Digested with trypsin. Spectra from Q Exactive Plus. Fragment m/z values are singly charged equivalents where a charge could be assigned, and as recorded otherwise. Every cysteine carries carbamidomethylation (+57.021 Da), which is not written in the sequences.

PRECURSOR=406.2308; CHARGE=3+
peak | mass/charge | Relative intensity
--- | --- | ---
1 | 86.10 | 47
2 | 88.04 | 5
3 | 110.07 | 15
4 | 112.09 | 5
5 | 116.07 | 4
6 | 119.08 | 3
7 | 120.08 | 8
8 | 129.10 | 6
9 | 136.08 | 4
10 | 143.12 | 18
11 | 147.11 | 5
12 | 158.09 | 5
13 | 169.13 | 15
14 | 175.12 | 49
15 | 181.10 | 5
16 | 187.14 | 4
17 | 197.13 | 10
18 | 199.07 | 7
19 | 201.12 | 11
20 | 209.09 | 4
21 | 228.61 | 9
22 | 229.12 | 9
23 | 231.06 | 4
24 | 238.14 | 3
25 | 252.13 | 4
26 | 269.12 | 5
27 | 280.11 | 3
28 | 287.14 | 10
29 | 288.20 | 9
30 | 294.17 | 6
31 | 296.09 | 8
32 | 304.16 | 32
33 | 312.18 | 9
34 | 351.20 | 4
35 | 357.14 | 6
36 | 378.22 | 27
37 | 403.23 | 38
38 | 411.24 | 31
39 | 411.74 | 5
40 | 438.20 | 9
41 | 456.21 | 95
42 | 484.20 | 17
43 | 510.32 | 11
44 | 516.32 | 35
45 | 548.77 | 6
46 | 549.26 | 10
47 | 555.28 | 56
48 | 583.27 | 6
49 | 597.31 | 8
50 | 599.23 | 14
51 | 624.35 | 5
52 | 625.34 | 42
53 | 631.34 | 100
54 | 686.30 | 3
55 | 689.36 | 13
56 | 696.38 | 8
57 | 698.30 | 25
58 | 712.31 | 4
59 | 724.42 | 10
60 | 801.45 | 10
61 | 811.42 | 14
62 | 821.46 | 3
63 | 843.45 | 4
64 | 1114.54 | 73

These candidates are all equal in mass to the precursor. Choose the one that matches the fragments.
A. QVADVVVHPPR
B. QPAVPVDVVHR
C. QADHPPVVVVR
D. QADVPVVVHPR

B fits best. Matched b and y ions per candidate: 1 for A, 7 for B, 1 for C and 1 for D.

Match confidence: firm, 99%
Peak identities:
immonium D: 88.04
immonium H: 110.07
immonium R-NH3: 112.09
y1-NH3: 158.09
y1: 175.12
b2-NH3: 209.09
y2-H2O: 294.17
y2: 312.18
b4-H2O: 378.22
y3: 411.24
y4: 510.32
y5: 625.34
b7-H2O: 689.36
y6: 724.42
y7: 821.46